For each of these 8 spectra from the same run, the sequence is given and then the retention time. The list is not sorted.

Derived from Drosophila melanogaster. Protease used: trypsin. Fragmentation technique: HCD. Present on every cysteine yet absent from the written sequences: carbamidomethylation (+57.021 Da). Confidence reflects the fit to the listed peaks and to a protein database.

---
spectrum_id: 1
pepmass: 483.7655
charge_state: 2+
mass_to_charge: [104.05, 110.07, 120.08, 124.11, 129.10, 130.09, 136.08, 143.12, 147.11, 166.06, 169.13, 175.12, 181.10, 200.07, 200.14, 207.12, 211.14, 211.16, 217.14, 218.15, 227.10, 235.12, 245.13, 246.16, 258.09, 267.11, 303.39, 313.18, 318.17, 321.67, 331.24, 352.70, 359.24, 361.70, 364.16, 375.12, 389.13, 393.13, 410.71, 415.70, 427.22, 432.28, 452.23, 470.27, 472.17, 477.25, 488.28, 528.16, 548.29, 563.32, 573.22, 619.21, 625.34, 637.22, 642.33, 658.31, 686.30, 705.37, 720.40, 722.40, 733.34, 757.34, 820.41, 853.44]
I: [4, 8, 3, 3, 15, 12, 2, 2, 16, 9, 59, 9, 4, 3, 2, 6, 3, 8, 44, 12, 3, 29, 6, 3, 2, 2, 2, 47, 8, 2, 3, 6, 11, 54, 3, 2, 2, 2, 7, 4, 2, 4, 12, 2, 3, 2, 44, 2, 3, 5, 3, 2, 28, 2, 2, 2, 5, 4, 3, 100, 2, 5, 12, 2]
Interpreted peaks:
175.12 → y1 +R
246.16 → y2 +A
359.24 → y3 +L
488.28 → y4 +E
625.34 → y5 +H
313.18 → y5^2+
722.40 → y6 +P
361.70 → y6^2+
853.44 → y7 +M
427.22 → y7^2+
245.13 → b2 +LM
470.27 → y4-H2O
705.37 → y6-NH3
352.70 → y6-H2O^2+
217.14 → a2
207.12 → int. PH-CO
235.12 → int. PH
267.11 → int. HE
364.16 → int. PHE
477.25 → int. PHEL
548.29 → int. PHELA
104.05 → Imm-M
110.07 → Imm-H
Candidate: LMPHELAR (99%)
Looks chimeric with: M[Oxidation]PCMTIAK [z=2] - y1 147.11, y2 218.15, y3 331.24, y4 432.28, y5 563.32, b5 637.22, y7 820.41
Elution time: 60.3 minutes

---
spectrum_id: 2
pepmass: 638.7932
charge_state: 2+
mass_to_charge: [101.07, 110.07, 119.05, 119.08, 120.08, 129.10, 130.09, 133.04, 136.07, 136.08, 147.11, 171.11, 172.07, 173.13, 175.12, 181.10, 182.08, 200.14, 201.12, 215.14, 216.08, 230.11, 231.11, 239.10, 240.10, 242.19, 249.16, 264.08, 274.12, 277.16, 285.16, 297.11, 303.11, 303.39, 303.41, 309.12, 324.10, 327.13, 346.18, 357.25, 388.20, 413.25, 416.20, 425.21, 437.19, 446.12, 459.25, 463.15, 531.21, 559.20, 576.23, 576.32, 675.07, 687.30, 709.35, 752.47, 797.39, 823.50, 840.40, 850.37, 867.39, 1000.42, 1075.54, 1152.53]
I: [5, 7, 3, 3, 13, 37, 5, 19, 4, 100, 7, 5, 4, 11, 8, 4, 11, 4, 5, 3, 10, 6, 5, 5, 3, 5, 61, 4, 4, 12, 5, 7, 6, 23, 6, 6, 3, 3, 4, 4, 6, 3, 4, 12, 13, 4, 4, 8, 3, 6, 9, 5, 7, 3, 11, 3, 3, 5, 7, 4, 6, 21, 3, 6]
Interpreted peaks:
297.11 → y2 +YD
425.21 → y3 +K
709.35 → y6 +GNL
840.40 → y7 +M
1000.42 → y8 +C
277.16 → b2 +YI
437.19 → b3 +C
346.18 → y6-H2O^2+
249.16 → a2
172.07 → int. GN
242.19 → int. LK
274.12 → int. IC
285.16 → int. GNL
303.11 → int. MGN
413.25 → int. GNLK
416.20 → int. MGNL
463.15 → int. CMGN
133.04 → Imm-C(cam)
136.08 → Imm-Y
Candidate: YICMGNLKYD (99%)
Elution time: 96.9 minutes

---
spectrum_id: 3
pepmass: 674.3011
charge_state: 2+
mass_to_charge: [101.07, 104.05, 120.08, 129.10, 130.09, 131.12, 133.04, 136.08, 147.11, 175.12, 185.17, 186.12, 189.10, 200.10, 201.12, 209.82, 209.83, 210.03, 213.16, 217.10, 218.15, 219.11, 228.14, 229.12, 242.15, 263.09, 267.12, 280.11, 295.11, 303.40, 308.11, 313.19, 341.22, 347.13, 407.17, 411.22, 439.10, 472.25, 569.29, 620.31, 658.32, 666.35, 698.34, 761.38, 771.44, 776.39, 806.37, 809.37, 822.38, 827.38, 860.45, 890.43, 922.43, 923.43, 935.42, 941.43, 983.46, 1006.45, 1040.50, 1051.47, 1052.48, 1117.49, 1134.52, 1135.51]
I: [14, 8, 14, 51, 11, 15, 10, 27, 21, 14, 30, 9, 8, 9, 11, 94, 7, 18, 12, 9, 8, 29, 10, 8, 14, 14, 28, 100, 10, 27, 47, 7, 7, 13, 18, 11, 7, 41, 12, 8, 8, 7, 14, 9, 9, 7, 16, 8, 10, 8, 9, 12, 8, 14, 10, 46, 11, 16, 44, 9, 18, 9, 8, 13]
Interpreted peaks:
147.11 → y1 +K
411.22 → y3 +YT
569.29 → y5 +GT
698.34 → y6 +E
827.38 → y7 +E
941.43 → y8 +N
1040.50 → y9 +V
308.11 → b2 +CF
407.17 → b3 +V
129.10 → y1-H2O
130.09 → y1-NH3
809.37 → y7-H2O
133.04 → a1
280.11 → a2
120.08 → Imm-F
136.08 → Imm-Y
Candidate: CFVNEEGTYTK (99%)
Elution time: 70.8 minutes

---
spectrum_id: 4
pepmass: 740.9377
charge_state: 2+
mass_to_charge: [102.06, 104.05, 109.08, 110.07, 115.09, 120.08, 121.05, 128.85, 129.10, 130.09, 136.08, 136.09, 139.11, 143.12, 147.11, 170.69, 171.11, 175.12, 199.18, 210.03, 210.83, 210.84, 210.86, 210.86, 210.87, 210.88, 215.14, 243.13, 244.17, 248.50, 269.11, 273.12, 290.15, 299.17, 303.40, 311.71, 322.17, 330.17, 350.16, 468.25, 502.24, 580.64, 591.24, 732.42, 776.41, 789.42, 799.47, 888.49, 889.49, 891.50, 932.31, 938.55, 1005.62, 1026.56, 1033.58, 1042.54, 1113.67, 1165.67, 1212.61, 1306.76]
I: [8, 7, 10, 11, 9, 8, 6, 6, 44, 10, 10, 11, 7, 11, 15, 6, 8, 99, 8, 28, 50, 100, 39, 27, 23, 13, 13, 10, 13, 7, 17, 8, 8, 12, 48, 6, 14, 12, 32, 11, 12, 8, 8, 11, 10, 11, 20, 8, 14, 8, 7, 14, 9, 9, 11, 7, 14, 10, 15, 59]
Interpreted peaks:
175.12 → y1 +R
290.15 → y2 +D
799.47 → y7
171.11 → b2 +AV
299.17 → b3 +Q
1005.62 → b9
1306.76 → b12 +SVD
273.12 → y2-NH3
938.55 → y8-NH3
1165.67 → y10-NH3
143.12 → a2
732.42 → precursor-NH3^2+
Candidate: AVQQVRPILSVDR (99%)
Elution time: 80.9 minutes

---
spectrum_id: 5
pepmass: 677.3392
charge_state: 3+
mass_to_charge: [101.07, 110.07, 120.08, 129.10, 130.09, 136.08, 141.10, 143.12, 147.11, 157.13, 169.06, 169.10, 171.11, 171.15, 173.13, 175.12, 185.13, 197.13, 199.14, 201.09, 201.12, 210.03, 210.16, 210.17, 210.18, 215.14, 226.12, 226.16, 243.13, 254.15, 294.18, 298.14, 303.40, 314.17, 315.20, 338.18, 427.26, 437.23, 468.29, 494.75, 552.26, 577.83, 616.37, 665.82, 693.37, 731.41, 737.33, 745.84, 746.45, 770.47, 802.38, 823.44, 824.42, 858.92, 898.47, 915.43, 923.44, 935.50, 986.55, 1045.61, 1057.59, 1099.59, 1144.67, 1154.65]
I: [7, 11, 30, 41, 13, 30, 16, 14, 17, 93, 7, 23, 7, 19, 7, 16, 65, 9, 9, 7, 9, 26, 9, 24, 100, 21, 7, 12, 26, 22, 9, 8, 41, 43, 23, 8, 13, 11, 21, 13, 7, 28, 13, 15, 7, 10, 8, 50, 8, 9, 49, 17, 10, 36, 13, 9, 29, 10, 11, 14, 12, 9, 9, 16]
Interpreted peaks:
175.12 → y1 +R
437.23 → y7^2+
494.75 → y8^2+ +D
552.26 → y9^2+ +D
665.82 → y11^2+ +NL
745.84 → y12^2+ +C
802.38 → y13^2+ +L
858.92 → y14^2+ +L
923.44 → y15^2+ +E
185.13 → b2 +AL
314.17 → b3 +E
427.26 → b4 +L
737.33 → y12-NH3^2+
157.13 → a2
Candidate: ALELLCNLDDEERGNLR (99%)
Elution time: 115.0 minutes

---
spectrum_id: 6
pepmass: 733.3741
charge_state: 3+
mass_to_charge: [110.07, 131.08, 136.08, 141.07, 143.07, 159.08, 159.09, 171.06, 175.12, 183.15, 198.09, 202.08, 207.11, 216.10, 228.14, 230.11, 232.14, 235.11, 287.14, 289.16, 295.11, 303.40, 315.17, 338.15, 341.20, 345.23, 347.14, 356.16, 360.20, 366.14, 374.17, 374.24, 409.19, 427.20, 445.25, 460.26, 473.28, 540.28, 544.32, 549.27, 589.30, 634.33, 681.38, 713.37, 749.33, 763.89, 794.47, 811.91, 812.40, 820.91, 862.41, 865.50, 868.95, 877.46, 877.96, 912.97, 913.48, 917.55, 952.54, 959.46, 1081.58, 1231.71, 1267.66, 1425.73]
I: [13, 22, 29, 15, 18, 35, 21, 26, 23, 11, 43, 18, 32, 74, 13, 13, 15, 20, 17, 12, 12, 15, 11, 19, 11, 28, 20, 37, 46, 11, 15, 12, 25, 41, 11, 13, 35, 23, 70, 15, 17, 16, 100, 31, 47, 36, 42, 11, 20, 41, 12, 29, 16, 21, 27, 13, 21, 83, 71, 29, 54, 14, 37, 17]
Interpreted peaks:
175.12 → y1 +R
289.16 → y2 +N
360.20 → y3 +A
473.28 → y4 +I
544.32 → y5 +A
681.38 → y6 +H
341.20 → y6^2+
794.47 → y7 +I
865.50 → y8 +A
952.54 → y9 +S
1081.58 → y10 +E
1267.66 → y11 +W
634.33 → y11^2+
1425.73 → y13 +GT
713.37 → y13^2+
763.89 → y14^2+ +T
820.91 → y15^2+ +N
877.46 → y16^2+ +L
912.97 → y17^2+ +A
159.08 → b2 +GT
216.10 → b3 +G
374.17 → b5 +SA
811.91 → y15-H2O^2+
868.95 → y16-NH3^2+
141.07 → b2-H2O
198.09 → b3-H2O
356.16 → b5-H2O
427.20 → b6-H2O
540.28 → b7-H2O
131.08 → a2
228.14 → int. LN
230.11 → int. SAA
287.14 → int. GSAA
110.07 → Imm-H
159.09 → Imm-W
877.96 → y16^2+ isotope
913.48 → y17^2+ isotope
Candidate: GTGSAALNTGTWESAIHAIANR (99%)
Elution time: 128.0 minutes

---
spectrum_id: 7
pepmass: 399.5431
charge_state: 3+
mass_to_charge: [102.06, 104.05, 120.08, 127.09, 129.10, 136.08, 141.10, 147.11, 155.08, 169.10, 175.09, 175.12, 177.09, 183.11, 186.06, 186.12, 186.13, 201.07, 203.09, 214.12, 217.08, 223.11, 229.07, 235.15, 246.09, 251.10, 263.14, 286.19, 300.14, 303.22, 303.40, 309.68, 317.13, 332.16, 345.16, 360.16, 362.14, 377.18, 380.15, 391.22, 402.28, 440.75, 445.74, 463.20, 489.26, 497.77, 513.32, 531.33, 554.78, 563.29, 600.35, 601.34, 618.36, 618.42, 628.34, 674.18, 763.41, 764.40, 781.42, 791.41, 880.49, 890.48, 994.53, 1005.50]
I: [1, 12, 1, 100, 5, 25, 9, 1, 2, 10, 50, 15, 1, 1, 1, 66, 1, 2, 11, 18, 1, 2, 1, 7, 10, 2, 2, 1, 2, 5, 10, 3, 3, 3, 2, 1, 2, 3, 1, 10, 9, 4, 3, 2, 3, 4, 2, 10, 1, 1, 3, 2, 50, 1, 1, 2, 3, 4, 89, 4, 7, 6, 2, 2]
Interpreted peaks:
175.12 → y1 +R
303.22 → y2 +K
402.28 → y3 +V
531.33 → y4 +E
618.36 → y5 +S
309.68 → y5^2+
781.42 → y6 +Y
391.22 → y6^2+
880.49 → y7 +V
440.75 → y7^2+
994.53 → y8 +N
497.77 → y8^2+
563.29 → y9^2+ +M
203.09 → b2 +AM
317.13 → b3 +N
286.19 → y2-NH3
513.32 → y4-H2O
600.35 → y5-H2O
601.34 → y5-NH3
763.41 → y6-H2O
764.40 → y6-NH3
489.26 → y8-NH3^2+
554.78 → y9-NH3^2+
175.09 → a2
186.12 → int. NV-CO
214.12 → int. NV
217.08 → int. SE
223.11 → int. YS-CO
235.15 → int. VY-CO
246.09 → int. MN
251.10 → int. YS
263.14 → int. VY
345.16 → int. MNV
362.14 → int. YSE-H2O
377.18 → int. NVY
380.15 → int. YSE
102.06 → Imm-E
104.05 → Imm-M
136.08 → Imm-Y
Candidate: AMNVYSEVKR (99%)
Elution time: 66.6 minutes

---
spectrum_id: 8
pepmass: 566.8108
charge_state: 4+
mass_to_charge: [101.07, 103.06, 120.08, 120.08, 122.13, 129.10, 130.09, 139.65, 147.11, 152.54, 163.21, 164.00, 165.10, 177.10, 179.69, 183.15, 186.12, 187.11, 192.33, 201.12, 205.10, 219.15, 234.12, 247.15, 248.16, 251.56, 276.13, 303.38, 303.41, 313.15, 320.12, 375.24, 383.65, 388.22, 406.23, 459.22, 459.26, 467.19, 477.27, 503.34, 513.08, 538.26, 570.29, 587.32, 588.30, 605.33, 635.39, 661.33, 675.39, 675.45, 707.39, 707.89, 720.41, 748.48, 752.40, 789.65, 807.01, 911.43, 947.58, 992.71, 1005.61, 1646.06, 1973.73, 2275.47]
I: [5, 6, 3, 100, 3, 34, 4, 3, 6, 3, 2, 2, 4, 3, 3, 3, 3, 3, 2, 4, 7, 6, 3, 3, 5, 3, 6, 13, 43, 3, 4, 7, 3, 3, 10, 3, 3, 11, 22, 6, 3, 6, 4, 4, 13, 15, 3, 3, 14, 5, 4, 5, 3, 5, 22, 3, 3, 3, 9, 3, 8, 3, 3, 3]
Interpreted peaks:
147.11 → y1 +K
248.16 → y2 +T
406.23 → y4 +GT
477.27 → y5 +A
605.33 → y6 +Q
752.40 → y7 +F
375.24 → b3 +KFV
503.34 → b4 +K
947.58 → b8
707.39 → b12^2+
129.10 → y1-H2O
130.09 → y1-NH3
388.22 → y4-H2O
459.26 → y5-H2O
587.32 → y6-H2O
588.30 → y6-NH3
177.10 → int. FG-CO
201.12 → int. TV
205.10 → int. FG
219.15 → int. FV-CO
247.15 → int. FV
276.13 → int. FQ
320.12 → int. GFD
467.19 → int. FGFD
101.07 → Imm-Q
120.08 → Imm-F
707.89 → b12^2+ isotope
Candidate: KFVKPFTVFGFDVFQAGTTK (99%)
Elution time: 136.2 minutes